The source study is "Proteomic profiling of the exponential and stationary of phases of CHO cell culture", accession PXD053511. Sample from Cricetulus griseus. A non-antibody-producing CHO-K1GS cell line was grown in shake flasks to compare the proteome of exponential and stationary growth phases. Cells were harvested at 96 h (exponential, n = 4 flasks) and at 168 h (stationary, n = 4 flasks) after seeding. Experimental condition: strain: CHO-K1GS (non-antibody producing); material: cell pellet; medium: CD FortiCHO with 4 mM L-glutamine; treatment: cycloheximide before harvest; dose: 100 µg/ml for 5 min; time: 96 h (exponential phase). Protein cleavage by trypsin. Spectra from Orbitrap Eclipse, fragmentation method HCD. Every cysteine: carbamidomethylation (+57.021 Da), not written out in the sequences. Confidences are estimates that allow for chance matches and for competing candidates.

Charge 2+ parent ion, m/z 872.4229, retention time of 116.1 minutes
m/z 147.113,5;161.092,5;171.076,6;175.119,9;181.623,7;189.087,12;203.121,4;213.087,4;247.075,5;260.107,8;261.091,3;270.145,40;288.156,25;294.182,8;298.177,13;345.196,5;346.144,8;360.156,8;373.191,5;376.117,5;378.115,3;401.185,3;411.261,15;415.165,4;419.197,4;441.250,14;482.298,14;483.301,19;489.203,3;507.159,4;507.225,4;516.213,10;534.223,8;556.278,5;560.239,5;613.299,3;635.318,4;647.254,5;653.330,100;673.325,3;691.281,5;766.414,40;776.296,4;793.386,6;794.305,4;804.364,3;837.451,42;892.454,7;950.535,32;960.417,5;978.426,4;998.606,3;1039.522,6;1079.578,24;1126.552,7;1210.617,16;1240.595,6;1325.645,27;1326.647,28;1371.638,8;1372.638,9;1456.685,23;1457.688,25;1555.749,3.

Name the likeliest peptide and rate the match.
TSVMDMELALPDFFK, confident

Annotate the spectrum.
147.113 → y1
161.092 → a2
171.076 → b2-H2O
189.087 → b2
213.087 → internal PD
247.075 → internal MD
261.091 → internal ME
270.145 → b3-H2O
288.156 → b3
294.182 → y2
346.144 → internal VMD
360.156 → internal PDF
376.117 → internal DME
378.115 → internal MDM
401.185 → b4-H2O
419.197 → b4
441.250 → y3
489.203 → internal DMEL
507.159 → internal MDME
507.225 → internal PDFF
516.213 → b5-H2O
534.223 → b5
556.278 → y4
635.318 → y5-H2O
647.254 → b6-H2O
653.330 → y5
766.414 → y6
776.296 → b7-H2O
794.305 → b7
837.451 → y7
950.535 → y8
960.417 → b9-H2O
978.426 → b9
1079.578 → y9
1210.617 → y10
1325.645 → y11
1326.647 → y11 iso1
1456.685 → y12
1457.688 → y12 iso1
1555.749 → y13

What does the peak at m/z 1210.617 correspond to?
Assignment for m/z 1210.617: y10, i.e. the last 10 residues (MELALPDFFK), charge 1+.

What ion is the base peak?
m/z 653.330 = y5; the last 5 residues (PDFFK), charge 1+.

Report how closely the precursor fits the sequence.
We calculate m/z 872.4202, so the error is +3.0 ppm.

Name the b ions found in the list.
b2, b3, b4, b5, b7 and b9.